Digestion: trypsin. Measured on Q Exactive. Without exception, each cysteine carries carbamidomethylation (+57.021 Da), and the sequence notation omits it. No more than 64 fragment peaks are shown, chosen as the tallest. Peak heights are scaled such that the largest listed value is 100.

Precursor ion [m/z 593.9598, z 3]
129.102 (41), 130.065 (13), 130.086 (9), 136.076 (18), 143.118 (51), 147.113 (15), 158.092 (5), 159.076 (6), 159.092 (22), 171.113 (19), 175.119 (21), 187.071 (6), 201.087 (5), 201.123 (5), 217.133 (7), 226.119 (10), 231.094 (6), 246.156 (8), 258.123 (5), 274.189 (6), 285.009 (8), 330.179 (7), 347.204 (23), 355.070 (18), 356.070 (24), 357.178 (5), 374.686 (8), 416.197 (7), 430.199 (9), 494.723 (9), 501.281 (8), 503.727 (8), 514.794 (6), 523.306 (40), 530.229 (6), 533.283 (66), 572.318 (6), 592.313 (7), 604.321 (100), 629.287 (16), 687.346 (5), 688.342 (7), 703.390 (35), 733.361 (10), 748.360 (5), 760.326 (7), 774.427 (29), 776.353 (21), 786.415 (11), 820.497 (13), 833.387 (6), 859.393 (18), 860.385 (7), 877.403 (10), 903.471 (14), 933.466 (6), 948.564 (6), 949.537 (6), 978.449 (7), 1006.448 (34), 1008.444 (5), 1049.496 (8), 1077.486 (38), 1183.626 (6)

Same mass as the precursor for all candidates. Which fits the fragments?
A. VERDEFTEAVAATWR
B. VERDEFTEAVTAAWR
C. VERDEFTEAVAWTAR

Chosen: C (VERDEFTEAVAWTAR). Matched b and y ions by option: 12 for A, 11 for B and 14 for C.

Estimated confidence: confident
Peak assignments:
| m/z | ion |
|---|---|
| 143.118 | int. AV-CO |
| 158.092 | y(1)-NH3 |
| 159.092 | imm(W) |
| 171.113 | int. AV |
| 175.119 | y(1) |
| 201.087 | int. EA |
| 201.123 | a(2) |
| 246.156 | y(2) |
| 258.123 | int. AW |
| 330.179 | y(3)-NH3 |
| 347.204 | y(3) |
| 430.199 | b(7)-H2O²⁺ |
| 494.723 | b(8)-H2O²⁺ |
| 503.727 | b(8)²⁺ |
| 533.283 | y(4) |
| 604.321 | y(5) |
| 629.287 | b(5) |
| 703.390 | y(6) |
| 748.360 | a(6) |
| 774.427 | y(7) |
| 776.353 | b(6) |
| 859.393 | b(7)-H2O |
| 860.385 | b(7)-NH3 |
| 877.403 | b(7) |
| 903.471 | y(8) |
| 978.449 | a(8) |
| 1006.448 | b(8) |
| 1049.496 | a(9) |
| 1077.486 | b(9) |